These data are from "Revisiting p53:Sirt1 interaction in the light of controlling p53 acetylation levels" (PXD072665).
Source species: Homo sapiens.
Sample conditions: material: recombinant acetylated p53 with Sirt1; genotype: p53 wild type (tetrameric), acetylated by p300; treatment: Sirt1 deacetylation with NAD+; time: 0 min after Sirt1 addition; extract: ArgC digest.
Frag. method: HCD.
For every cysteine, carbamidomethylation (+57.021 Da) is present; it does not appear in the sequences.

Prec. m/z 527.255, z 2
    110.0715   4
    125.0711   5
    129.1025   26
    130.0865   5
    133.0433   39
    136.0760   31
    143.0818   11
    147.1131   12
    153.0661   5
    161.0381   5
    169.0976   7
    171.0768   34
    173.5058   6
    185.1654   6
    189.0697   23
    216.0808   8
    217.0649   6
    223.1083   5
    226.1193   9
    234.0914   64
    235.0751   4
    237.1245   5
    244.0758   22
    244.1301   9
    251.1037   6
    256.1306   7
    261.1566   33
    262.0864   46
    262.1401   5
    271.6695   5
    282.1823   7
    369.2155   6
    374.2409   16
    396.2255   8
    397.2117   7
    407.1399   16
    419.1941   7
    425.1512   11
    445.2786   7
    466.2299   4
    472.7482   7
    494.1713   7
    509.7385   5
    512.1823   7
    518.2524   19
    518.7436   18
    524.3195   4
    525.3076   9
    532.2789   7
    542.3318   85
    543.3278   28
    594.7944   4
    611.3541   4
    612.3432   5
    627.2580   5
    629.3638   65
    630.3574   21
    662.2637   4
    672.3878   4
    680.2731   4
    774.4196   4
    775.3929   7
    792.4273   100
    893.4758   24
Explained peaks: y1 +K 147.1131 | y2 +N 261.1566 | y3 +L 374.2409 | y4 +A 445.2786 | y5 +P 542.3318 | y5++ 271.6695 | y6 +S 629.3638 | y7 +Y 792.4273 | y8 +T 893.4758 | b2 +CT 262.0864 | b3 +Y 425.1512 | b4 +S 512.1823 | b6 +PA 680.2731 | y1-H2O 129.1025 | y1-NH3 130.0865 | y2-NH3 244.1301 | y5-NH3 525.3076 | y6-H2O 611.3541 | y6-NH3 612.3432 | y7-H2O 774.4196 | b2-H2O 244.0758 | b3-H2O 407.1399 | b4-H2O 494.1713 | b6-H2O 662.2637 | a1 133.0433 | a2 234.0914 | prec-H2O++ 518.2524 | prec-NH3++ 518.7436 | internal PA 169.0976 | internal YS-CO 223.1083 | internal YS 251.1037 | internal SPA 256.1306 | internal PAL 282.1823 | internal SPAL 369.2155 | internal PALN 396.2255 | internal YSPA 419.1941 | immonium Y 136.0760
Suggested sequence: CTYSPALNK
Match confidence: confident
Alternatives: nothing close
PTMs: only the fixed ones; Molecular formula: C45H72N12O15S; Calculated mass: 1052.4961 Da; Matched intensity: 76%; Organism: Homo sapiens; Order not fixed by the main ion series: none